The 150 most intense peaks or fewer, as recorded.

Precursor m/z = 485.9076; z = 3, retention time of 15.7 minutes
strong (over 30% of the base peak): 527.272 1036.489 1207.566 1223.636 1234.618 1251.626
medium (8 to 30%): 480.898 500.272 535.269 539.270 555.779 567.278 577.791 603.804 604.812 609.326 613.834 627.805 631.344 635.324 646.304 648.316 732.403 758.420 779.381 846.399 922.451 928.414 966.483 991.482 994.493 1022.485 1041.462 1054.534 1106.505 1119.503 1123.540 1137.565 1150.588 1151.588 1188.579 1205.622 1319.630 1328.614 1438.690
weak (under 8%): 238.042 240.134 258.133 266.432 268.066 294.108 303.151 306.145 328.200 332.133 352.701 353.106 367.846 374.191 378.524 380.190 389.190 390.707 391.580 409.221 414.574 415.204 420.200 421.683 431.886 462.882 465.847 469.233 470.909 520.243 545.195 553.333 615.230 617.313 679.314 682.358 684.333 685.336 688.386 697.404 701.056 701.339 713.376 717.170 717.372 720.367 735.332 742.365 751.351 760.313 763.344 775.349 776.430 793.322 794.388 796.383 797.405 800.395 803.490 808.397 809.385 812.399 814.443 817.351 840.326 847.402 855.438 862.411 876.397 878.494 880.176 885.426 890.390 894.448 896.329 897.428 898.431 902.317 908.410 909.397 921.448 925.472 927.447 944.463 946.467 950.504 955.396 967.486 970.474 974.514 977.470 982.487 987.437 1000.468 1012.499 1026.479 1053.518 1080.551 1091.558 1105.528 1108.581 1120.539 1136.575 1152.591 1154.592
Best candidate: KEFDKKYNPTW [0.85]
PTMs: none | Molecular formula: C69H98N16O19 | Calculated monoisotopic mass: 1454.7194 Da | Precursor mass error: -12.7 ppm | Bonds covered: 6 of 10 | Neutral mass: 1454.701 Da | Order taken from the database: K1-D4, Y7-N8
Peak assignments: 1251.626 = b_10+; 1223.636 = a_10+; 1234.618 = b_10-NH3+; 1036.489 = b_8-NH3+; 527.272 = b_8++; 648.316 = b_5+; 1150.588 = b_9+; 922.451 = b_7-NH3+; 1151.588 = b_9+ 13C; 567.278 = b_9-NH3++; 758.420 = b_6-H2O+; 617.313 = b_10-H2O++; 520.243 = b_4+; 306.145 = y_2+; 1152.591 = b_9+ 13C2; 1053.518 = b_8+; 808.397 = y_6+; 240.134 = b_2-H2O+; 776.430 = b_6+

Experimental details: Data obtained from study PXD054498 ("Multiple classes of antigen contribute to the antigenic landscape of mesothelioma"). Sample from Homo sapiens. Recorded for this sample: material: pleural effusion cells; clinical group: epithelioid malignant pleural mesothelioma; extract: HLA class I peptides (W6/32 immunoprecipitation). The samples were not digested with a protease. These spectra were measured on Bruker Daltonics timsTOF series.